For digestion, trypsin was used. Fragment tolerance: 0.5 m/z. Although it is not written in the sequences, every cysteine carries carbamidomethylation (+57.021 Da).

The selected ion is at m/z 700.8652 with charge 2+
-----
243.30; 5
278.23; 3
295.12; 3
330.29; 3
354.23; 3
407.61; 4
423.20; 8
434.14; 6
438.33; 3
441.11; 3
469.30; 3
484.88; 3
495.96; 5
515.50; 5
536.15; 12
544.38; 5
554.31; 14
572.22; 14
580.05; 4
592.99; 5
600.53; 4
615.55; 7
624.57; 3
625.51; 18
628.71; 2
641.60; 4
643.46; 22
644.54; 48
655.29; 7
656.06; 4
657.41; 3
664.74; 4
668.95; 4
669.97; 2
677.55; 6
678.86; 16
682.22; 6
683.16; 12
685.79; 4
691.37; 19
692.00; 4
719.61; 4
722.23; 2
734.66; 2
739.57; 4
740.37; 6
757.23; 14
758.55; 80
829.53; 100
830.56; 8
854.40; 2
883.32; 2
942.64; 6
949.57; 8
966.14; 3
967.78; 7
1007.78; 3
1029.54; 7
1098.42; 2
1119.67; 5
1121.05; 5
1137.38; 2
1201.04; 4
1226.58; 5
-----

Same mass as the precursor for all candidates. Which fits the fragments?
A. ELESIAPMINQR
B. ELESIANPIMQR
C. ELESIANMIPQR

It's B: ELESIANPIMQR. In terms of matched b and y ions, the counts are 12 for A, 16 for B and 13 for C.

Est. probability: 99%
Fragment matches: 644.54 (y5), 758.55 (y6), 829.53 (y7), 942.64 (y8), 1029.54 (y9), 243.30 (b2), 572.22 (b5), 643.46 (b6), 757.23 (b7), 854.40 (b8), 967.78 (b9), 1226.58 (b11), 354.23 (b3-H2O), 554.31 (b5-H2O), 625.51 (b6-H2O), 739.57 (b7-H2O), 949.57 (b9-H2O), 544.38 (a5), 830.56 (y7 iso1)